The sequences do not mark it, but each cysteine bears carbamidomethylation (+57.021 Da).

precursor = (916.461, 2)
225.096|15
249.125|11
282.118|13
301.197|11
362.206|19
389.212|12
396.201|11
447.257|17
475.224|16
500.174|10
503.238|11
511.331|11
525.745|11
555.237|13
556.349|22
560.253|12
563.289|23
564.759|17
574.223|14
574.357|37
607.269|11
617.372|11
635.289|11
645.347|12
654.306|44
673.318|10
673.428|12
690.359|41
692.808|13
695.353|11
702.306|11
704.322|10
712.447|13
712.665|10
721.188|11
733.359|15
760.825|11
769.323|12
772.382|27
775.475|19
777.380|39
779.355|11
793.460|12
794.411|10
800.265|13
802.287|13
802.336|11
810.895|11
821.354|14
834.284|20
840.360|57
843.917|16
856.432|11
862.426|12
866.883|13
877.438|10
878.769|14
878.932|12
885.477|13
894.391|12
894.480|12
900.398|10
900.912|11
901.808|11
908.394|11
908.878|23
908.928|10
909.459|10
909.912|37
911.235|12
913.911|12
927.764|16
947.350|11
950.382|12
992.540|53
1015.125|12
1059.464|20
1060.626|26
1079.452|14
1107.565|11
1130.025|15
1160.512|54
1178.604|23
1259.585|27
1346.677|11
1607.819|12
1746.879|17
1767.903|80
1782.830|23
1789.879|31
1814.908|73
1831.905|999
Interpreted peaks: 992.54 -> y8; 1107.57 -> y9 +D; 1178.60 -> y10 +A; 1607.82 -> y14; 225.10 -> b2 +SH; 282.12 -> b3 +G; 555.24 -> b5 +IC; 654.31 -> b6 +V; 840.36 -> b8 +AD; 607.27 -> b11 2+ +PFE; 1831.91 -> prec
Peptide matches:
1. SHGICVADPFEM(+15.99)IVLK (highly likely, 90%)
Elemental formula: C81H130N20O24S2
Monoisotopic mass: 1830.9008 Da
Explained intensity: 47%
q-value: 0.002
Observed mass: 1830.907 Da
Residues whose order the peaks leave open: S1-H2, I4-C5, P9-E11, M12-K16

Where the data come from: Proteolytic enzyme: trypsin. Instrument of acquisition: timsTOF Pro.